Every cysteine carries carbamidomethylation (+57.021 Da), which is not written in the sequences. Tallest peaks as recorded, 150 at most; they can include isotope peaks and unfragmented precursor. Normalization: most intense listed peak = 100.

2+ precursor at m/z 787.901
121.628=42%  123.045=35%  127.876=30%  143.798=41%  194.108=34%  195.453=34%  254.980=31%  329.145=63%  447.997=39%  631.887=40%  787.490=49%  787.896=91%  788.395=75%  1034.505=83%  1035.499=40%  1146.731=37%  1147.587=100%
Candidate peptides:
1. AEQVLTNADKLGCR | 0.60
Ion assignments:
329.145	b3
787.896	p²⁺
788.395	p²⁺ 13C
1034.505	y9
1147.587	y10

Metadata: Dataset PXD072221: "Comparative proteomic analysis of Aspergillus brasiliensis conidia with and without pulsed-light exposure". The sample was obtained from Aspergillus brasiliensis CBS 101740. Experimental condition: strain: CBS 101740; material: conidia; treatment: untreated control; dose: 0 J/cm2. Cleavage enzyme: trypsin. The instrument in this experiment was Q Exactive HF.